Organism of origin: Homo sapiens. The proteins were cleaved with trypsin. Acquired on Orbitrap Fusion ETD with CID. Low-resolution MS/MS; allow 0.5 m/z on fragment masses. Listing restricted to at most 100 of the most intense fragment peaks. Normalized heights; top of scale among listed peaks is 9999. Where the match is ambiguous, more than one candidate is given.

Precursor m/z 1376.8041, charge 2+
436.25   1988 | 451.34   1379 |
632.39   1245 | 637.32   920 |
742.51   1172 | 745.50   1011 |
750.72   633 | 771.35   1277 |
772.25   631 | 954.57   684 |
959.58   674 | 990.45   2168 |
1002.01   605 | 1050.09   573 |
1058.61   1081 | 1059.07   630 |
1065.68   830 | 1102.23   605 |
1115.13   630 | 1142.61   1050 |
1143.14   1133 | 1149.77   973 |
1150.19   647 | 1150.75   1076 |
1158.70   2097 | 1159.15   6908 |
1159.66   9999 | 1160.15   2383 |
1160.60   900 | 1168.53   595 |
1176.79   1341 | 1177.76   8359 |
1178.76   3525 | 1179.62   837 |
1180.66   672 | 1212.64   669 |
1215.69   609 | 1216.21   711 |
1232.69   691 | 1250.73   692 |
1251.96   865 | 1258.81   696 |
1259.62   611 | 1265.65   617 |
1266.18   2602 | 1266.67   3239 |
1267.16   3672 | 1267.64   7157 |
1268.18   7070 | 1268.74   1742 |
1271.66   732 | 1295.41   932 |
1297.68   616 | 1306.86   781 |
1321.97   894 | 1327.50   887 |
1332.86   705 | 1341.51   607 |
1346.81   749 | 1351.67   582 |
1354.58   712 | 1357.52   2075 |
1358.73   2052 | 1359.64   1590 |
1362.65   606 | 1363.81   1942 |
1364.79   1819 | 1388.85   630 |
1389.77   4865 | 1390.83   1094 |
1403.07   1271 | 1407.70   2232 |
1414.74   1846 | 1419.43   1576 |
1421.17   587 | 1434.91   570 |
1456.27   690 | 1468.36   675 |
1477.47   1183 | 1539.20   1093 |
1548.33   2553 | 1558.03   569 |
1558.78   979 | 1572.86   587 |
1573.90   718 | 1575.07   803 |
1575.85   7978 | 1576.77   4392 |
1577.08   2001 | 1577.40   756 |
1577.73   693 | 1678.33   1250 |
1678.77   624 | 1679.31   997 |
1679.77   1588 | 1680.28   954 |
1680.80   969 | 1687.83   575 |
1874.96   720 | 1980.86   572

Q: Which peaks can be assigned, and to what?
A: 1177.76 [b5] | 1575.85 [y11] | 1159.15 [y15^2] | 1389.77 [b7] | 1576.77 [y11 isotope] | 1178.76 [b5 isotope] | 436.25 [b1] | 1363.81 [y9] | 1364.79 [y9 isotope] | 451.34 [y1] | 632.39 [b3] | 1390.83 [b7 isotope] | 1058.61 [b13^2] | 745.50 [b4] | 1558.78 [y11-NH3] | 1149.77 [a5] | 637.32 [y3] | 1179.62 [y7] | 1065.68 [y6] | 1575.07 [b9 isotope] | 1346.81 [y9-NH3] | 1573.90 [b9] | 1250.73 [y8] | 1232.69 [y8-H2O] | 1180.66 [y7 isotope] | 1150.19 [y15-H2O^2] | 1002.01 [b12^2]

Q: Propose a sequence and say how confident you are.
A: (+304.21)-MPVIK(+304.21)PDIANWELSVK(+304.21) (firm, 99%)